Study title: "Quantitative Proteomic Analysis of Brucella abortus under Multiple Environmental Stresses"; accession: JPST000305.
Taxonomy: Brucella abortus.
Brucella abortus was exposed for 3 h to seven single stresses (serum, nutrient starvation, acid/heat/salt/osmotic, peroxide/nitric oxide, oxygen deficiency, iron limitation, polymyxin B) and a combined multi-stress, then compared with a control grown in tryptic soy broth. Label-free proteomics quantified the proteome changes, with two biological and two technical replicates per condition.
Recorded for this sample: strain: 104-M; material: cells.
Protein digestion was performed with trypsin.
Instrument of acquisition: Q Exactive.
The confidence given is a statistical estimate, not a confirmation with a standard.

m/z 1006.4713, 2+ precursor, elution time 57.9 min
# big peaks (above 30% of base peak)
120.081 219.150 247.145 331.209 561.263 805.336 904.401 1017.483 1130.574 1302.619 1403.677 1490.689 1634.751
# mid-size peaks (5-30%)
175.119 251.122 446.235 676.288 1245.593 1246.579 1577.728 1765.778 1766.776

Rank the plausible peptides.
VFMGSSTGDLLVEDDDGVR
Match confidence: 99%

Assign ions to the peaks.
175.119 is y1; 331.209 is y3; 446.235 is y4; 561.263 is y5; 676.288 is y6; 805.336 is y7; 904.401 is y8; 1017.483 is y9; 1130.574 is y10; 1245.593 is y11; 1302.619 is y12; 1403.677 is y13; 1490.689 is y14; 1577.728 is y15; 1634.751 is y16; 1765.778 is y17; 247.145 is b2; 219.150 is a2; 120.081 is F immonium

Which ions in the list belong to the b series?
b2.

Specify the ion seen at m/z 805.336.
The peak at m/z 805.336 is y7: the last 7 residues (EDDDGVR), charge 1+.

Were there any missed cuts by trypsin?
Missed sites: 0.

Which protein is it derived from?
PyrC-1, dihydroorotase, multifunctional complex type protein (pyrC-1, Q57E74), residues 150 to 168.